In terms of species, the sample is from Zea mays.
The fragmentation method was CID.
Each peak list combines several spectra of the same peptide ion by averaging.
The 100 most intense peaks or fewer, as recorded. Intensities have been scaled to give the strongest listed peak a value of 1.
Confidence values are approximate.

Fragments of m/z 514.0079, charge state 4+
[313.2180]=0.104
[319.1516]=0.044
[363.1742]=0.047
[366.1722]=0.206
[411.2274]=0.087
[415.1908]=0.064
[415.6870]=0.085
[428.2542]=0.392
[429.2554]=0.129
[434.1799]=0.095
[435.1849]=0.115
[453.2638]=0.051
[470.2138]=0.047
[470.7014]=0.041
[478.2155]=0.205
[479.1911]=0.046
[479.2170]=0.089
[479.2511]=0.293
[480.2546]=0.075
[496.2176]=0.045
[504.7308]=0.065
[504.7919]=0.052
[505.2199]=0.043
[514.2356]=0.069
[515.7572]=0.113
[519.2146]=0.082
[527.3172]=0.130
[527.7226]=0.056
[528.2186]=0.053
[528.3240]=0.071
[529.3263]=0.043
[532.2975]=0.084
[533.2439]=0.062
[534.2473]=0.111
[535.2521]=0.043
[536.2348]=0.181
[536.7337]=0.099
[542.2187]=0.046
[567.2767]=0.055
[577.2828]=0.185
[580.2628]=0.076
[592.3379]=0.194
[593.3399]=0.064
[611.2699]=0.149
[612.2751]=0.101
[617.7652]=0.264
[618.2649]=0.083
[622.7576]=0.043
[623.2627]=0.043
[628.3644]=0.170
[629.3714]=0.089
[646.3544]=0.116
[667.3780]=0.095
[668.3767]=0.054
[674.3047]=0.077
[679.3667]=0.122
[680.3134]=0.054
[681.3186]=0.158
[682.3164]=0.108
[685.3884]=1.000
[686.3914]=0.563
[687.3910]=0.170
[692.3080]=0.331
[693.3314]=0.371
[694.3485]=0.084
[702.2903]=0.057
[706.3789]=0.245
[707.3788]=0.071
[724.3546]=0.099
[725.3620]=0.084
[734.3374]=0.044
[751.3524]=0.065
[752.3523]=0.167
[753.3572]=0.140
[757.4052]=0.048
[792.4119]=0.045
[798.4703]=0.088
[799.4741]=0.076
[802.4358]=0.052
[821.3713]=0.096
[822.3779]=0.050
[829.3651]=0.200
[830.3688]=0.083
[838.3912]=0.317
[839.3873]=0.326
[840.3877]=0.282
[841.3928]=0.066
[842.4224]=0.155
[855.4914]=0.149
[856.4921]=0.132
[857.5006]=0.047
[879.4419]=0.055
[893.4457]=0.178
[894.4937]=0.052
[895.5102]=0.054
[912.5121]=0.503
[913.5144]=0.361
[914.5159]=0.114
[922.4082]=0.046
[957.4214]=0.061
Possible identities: {"VHELLNLYNQHDVSTDR": "secure, 99%"}
Molecular formula: C88H137N27O30; Theoretical neutral mass: 2052.0025 Da
Identified fragments: 478.2155 y4, 577.2828 y5, 692.3080 y6, 829.3651 y7, 415.1908 y7²⁺, 957.4214 y8, 536.2348 y9²⁺, 617.7652 y10²⁺, 674.3047 y11²⁺, 366.1722 b3, 479.2511 b4, 592.3379 b5, 706.3789 b6, 470.2138 y8-H2O²⁺, 470.7014 y8-NH3²⁺, 527.7226 y9-NH3²⁺, 802.4358 b7-NH3, 479.2170 y4 iso1, 480.2546 b4 iso1, 528.2186 y9-NH3²⁺ iso1, 536.7337 y9²⁺ iso1, 593.3399 b5 iso1, 618.2649 y10²⁺ iso1, 707.3788 b6 iso1, 830.3688 y7 iso1